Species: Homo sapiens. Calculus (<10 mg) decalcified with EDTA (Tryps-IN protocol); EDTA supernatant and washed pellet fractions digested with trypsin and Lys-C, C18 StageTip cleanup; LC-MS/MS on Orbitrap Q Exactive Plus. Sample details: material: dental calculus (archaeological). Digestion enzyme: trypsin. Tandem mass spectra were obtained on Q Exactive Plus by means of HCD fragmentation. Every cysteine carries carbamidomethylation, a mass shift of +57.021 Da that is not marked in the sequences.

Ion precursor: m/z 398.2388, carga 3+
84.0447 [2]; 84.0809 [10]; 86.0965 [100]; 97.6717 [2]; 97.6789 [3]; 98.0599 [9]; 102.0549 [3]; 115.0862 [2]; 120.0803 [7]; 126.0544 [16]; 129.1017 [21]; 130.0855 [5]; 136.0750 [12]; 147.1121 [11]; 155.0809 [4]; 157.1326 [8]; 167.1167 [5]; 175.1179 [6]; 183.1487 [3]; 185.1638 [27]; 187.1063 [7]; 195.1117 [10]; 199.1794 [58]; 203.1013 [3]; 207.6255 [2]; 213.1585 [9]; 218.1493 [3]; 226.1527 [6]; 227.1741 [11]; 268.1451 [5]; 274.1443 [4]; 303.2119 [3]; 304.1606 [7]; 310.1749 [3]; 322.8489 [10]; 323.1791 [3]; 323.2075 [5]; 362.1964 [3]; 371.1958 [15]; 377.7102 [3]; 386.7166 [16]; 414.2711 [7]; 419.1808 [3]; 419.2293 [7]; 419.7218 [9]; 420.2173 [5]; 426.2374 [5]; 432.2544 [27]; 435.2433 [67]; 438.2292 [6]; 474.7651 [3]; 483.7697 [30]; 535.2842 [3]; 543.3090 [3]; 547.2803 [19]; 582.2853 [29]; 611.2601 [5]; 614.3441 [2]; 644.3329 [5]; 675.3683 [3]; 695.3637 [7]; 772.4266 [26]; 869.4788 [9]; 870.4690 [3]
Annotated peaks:
ion	m/z
immonium E-H2O	84.0447
immonium K-NH3	84.0809
immonium L/I	86.0965
immonium E	102.0549
y1-H2O	129.1017
y1-NH3	130.0855
y1	147.1121
internal PP-CO	167.1167
internal PP	195.1117
a2	199.1794
y3-H2O(2+)	207.6255
internal PK	226.1527
b2	227.1741
y4(2+)	274.1443
y2	303.2119
y8(3+)	322.8489
internal PPK	323.2075
y6-H2O(2+)	377.7102
y6(2+)	386.7166
y7-H2O(2+)	426.2374
y3	432.2544
y7(2+)	435.2433
internal PPKN(deam)	438.2292
y8-H2O(2+)	474.7651
y8(2+)	483.7697
internal PPPKN(deam)	535.2842
y4	547.2803
y5	675.3683
y6	772.4266
y7	869.4788
Sequences that fit:
1. LLPPPKN(deam)ERK, 0.99
Modifications: deamidation on N7 | Chemical formula: C54H93N15O15 | Theoretical neutral mass: 1191.6976 Da | Share of listed intensity explained: 66% | Bond coverage: 8 of 9 | Protein match: Protein LEG1 homolog (LEG1, Q6P5S2) | Protein positions: 158-167 | Organism: Homo sapiens | Precursor neutral mass: 1191.695 Da | Order not shown by the fragments: none